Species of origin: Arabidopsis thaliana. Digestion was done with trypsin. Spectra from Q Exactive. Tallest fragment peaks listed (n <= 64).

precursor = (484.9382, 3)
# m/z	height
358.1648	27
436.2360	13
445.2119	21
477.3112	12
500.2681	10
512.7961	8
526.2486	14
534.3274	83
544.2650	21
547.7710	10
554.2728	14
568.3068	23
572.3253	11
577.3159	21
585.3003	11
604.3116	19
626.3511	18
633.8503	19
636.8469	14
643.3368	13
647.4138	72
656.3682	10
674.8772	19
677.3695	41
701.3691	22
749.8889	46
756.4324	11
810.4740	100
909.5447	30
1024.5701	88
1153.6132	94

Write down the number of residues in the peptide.
Length: 13 residues.

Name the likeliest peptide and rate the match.
VSLEDVYLGTTKK (confidence 99%)

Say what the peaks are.
358.1648 is LED internal, 477.3112 is y(4), 512.7961 is y(9)++, 526.2486 is b(5)-H2O, 534.3274 is y(5), 544.2650 is b(5), 568.3068 is y(10)-H2O++, 577.3159 is y(10)++, 633.8503 is y(11)++, 643.3368 is b(6), 647.4138 is y(6), 677.3695 is y(12)++, 810.4740 is y(7), 909.5447 is y(8), 1024.5701 is y(9), 1153.6132 is y(10)

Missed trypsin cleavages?
1 missed: after K12.